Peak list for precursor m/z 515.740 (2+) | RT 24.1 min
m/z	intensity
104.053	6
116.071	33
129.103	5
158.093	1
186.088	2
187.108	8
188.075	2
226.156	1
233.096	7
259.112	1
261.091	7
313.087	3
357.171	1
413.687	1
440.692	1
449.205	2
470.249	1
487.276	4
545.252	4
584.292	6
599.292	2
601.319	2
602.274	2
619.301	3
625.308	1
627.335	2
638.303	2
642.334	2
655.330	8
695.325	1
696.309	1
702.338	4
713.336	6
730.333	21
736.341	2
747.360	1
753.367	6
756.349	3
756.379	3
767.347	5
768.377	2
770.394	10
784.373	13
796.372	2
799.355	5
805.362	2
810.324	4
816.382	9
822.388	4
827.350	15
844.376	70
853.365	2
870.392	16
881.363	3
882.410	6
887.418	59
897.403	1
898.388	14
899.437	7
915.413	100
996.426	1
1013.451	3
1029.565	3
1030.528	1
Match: MEQRGQNAP
Match confidence: 99%
Mods: none
Molecular formula: C40H67N15O15S
Intensity explained: 76%
Cleavages seen: 8 of 8
What each peak is: 116.071 (y1); 187.108 (y2); 642.334 (y6); 770.394 (y7); 899.437 (y8); 261.091 (b2); 545.252 (b4); 602.274 (b5); 730.333 (b6); 844.376 (b7); 915.413 (b8); 625.308 (y6-17); 753.367 (y7-17); 882.410 (y8-17); 827.350 (b7-17); 413.687 (b7-18(2+)); 897.403 (b8-18); 898.388 (b8-17); 449.205 (b8-18(2+)); 233.096 (a2); 702.338 (a6); 816.382 (a7); 887.418 (a8); 158.093 (GQ-28 internal); 186.088 (GQ internal); 470.249 (QRGQ internal); 104.053 (imm. M)

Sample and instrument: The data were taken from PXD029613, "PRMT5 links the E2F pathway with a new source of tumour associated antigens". Organism(s): Homo sapiens. Immunopeptidomics of HLA class I peptides from HCT116 colon cancer cells treated with the PRMT5 inhibitor T1-44 or DMSO vehicle. The aim is to find retained-intron-derived peptides presented on MHC class I after PRMT5 inhibition. Conditions of this sample: strain: HCT116; material: colon cancer cells. Which protease was used? None; the peptides were measured undigested. Data acquired on Orbitrap Fusion Lumos.